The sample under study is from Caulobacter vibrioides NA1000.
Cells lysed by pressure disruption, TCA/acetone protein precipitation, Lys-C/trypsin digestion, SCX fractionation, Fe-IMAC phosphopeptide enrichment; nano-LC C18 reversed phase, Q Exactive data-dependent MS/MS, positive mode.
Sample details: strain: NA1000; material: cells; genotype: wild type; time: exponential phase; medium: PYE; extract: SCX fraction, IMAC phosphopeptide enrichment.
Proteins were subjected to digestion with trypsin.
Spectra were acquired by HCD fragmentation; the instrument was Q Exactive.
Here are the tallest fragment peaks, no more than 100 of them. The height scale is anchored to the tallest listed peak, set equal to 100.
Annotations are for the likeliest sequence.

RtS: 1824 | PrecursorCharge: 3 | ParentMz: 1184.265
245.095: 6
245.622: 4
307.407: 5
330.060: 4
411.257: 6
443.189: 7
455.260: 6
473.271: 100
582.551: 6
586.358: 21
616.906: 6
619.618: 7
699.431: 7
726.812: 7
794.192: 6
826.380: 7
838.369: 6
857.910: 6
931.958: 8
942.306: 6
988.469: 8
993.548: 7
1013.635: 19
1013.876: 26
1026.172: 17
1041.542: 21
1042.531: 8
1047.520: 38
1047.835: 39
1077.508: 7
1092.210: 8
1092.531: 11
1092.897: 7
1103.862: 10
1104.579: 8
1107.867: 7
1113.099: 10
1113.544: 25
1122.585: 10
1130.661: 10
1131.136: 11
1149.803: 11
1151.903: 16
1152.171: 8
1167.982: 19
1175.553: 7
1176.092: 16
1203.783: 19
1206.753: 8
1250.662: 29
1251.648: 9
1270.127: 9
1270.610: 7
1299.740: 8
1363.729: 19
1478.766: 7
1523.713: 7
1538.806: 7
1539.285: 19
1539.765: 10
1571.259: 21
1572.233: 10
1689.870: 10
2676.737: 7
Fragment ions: y5 = 473.271, y6 +L = 586.358, y7 +I = 699.431, y9 +FM[+15.9949] = 993.548, y10 +E = 1122.585, y11 +Q = 1250.662, y12 +I = 1363.729, y13 +D = 1478.766, y31 3+ = 1113.544, b4 = 411.257, b18 2+ = 931.958, b28 2+ = 1539.765, y5-H2O = 455.260, y10-H2O = 1104.579, y12-CH4SO = 1299.740, b24-H2O 2+ = 1270.610
Likeliest peptide: VLPTPM[+15.9949]MNIINGGAHADNPIDIQEFM[+15.9949]ILPTGAK, 45%; VLPTPMM[+15.9949]NIINGGAHADNPIDIQEFM[+15.9949]ILPTGAK, 40%
The doubt is over which residue is modified.
Precursor neutral mass: 3549.773 Da